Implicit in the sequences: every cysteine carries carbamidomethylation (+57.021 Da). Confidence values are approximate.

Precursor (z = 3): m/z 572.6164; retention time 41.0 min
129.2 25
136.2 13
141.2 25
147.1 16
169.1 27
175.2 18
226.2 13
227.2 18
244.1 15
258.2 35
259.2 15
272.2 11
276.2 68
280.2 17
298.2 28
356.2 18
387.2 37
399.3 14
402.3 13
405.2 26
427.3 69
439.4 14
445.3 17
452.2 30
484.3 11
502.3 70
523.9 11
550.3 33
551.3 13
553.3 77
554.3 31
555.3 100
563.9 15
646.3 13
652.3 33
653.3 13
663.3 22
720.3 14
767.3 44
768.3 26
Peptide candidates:
  KNSGYIGTQDVTYNR, 0.99
Formula: C73H114N22O26 | Monoisotopic mass: 1714.8275 Da | Bond coverage: 9 of 14 | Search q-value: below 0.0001 | Protein: Virion structural protein (SPN3US_0141, G5DEN4) | Residues: 55-69 | Protein's organism: Salmonella phage | Precursor neutral mass: 1714.827 Da | Stretches of unproven order: K1-G4, T8-Q9, Y13-N14
What each peak is:
129.2 25 ?
136.2 13 imm(Y)
141.2 25 ?
147.1 16 ?
169.1 27 ?
175.2 18 y1
226.2 13 ?
227.2 18 ?
244.1 15 ?
258.2 35 ?
259.2 15 ?
272.2 11 ?
276.2 68 ?
280.2 17 ?
298.2 28 ?
356.2 18 ?
387.2 37 b4
399.3 14 ?
402.3 13 b8-H2O(2+)
405.2 26 ?
427.3 69 ?
439.4 14 y7-H2O(2+)
445.3 17 ?
452.2 30 y3
484.3 11 ?
502.3 70 ?
523.9 11 b10-H2O(2+)
550.3 33 b5
551.3 13 b5+i
553.3 77 y4
554.3 31 y4+i
555.3 100 ?
563.9 15 ?
646.3 13 b6-NH3
652.3 33 y5
653.3 13 y5+i
663.3 22 b6
720.3 14 b7
767.3 44 y6
768.3 26 y6+i

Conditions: Organism(s): Salmonella phage SPN3US. Sample details: material: cells; medium: M9CA medium with glucose. The digestion used trypsin. Measured on Orbitrap Fusion Lumos. The fragment scans are low resolution (about ±0.5 m/z).